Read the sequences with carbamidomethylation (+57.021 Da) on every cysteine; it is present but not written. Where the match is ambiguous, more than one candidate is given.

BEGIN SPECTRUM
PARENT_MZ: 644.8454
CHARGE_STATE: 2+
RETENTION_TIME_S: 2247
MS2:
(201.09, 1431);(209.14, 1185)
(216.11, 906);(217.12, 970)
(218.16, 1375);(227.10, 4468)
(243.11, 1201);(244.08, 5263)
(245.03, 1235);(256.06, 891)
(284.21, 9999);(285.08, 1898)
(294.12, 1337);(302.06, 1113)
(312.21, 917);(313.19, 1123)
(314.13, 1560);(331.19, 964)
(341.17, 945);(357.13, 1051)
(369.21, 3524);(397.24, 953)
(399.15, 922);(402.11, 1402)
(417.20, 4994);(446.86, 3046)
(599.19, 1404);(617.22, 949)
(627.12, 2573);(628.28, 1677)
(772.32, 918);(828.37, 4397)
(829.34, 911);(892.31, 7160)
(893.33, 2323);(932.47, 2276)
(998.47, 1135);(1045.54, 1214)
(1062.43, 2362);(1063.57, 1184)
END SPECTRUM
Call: IIGLPGDTVEM[Oxidation]K
Chance of being right: 90%
Calculated monoisotopic mass: 1287.6744 Da
Bonds covered: 4 of 11
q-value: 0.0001
Taxon: Bacillus subtilis
Order not shown by the fragments: P5-E10, M11-K12
Identified fragments: 294.12: y2, 892.31: y8, 446.86: y8²⁺, 1062.43: y10, 227.10: b2, 284.21: b3, 397.24: b4, 209.14: b2-H2O, 256.06: a3, 369.21: a4, 893.33: y8 M+1, 1063.57: y10 M+1

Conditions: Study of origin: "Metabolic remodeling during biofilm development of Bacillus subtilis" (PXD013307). organism=Bacillus subtilis subsp. subtilis NCIB 3610 = ATCC 6051 = DSM 10. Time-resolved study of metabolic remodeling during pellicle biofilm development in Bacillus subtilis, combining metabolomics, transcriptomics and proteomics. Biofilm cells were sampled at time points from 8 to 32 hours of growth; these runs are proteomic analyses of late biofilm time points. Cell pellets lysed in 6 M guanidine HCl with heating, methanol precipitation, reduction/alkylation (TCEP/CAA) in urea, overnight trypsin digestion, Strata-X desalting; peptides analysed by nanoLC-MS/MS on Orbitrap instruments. Sample details: strain: NCIB 3610; material: pellicle biofilm cells; time: 32 h. The proteins were cleaved with trypsin. The data were collected using HCD fragmentation. Fragment masses are of low resolution, good to about 0.5 m/z.